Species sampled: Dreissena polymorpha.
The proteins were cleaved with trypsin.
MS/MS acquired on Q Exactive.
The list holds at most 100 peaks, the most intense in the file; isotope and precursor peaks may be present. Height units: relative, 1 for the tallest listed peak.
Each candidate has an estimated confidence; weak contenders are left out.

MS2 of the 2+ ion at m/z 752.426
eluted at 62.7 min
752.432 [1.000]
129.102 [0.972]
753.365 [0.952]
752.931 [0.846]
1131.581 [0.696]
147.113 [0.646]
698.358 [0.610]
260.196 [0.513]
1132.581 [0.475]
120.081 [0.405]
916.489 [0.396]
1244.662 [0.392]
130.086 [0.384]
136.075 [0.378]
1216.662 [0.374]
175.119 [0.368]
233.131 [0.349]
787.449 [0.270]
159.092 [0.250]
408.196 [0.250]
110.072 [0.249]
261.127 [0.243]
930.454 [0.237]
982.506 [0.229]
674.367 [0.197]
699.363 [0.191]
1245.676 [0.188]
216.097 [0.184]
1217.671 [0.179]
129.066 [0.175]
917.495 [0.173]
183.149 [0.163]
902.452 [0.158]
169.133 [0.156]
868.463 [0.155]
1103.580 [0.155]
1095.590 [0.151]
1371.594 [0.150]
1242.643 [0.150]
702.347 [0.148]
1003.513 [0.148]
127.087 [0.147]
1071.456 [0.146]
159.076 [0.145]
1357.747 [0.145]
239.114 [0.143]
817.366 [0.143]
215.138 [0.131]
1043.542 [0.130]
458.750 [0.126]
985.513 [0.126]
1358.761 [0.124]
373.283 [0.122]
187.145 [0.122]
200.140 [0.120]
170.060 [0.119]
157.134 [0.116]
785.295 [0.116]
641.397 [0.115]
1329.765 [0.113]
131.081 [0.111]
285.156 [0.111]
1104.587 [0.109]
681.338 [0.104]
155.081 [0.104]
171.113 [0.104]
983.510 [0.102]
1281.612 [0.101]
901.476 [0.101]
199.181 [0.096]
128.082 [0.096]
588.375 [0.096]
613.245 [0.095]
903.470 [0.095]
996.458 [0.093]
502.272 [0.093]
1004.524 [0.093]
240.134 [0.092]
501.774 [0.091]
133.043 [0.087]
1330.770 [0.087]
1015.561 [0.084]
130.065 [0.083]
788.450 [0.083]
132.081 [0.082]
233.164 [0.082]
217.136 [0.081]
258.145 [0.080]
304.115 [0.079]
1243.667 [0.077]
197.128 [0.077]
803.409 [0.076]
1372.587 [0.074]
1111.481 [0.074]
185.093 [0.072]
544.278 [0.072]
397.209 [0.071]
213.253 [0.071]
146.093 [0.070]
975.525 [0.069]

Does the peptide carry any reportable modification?
No modifications to list.

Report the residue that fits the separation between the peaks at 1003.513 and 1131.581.
The match is glutamine (Q): gap 128.068, residue mass 128.059.

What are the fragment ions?
147.11 → y1
260.20 → y2
373.28 → y3
588.38 → y5
674.37 → b6
787.45 → b7
916.49 → b8
458.75 → b8++
1003.51 → b9
502.27 → b9++
1131.58 → b10
1244.66 → b11
1357.75 → b12
129.10 → y1-H2O
130.09 → y1-NH3
985.51 → b9-H2O
975.53 → a9
1103.58 → a10
1216.66 → a11
752.43 → parent++
120.08 → immonium F
752.93 → parent++ iso1
788.45 → b7 iso1
917.50 → b8 iso1
1004.52 → b9 iso1
1104.59 → a10 iso1
1132.58 → b10 iso1
1217.67 → a11 iso1
1245.68 → b11 iso1
1358.76 → b12 iso1

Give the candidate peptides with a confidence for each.
AFRDLALESQILK
Match probability: 0.90
Also possible: -
Likely interfering peptide: M(ox)IFINGIPGANPSR, 2+, precursor 751.90. Ions: y1 175.12, b2 261.13, b3 408.20, y7 698.36, y9 868.46, y10 982.51, y11 1095.59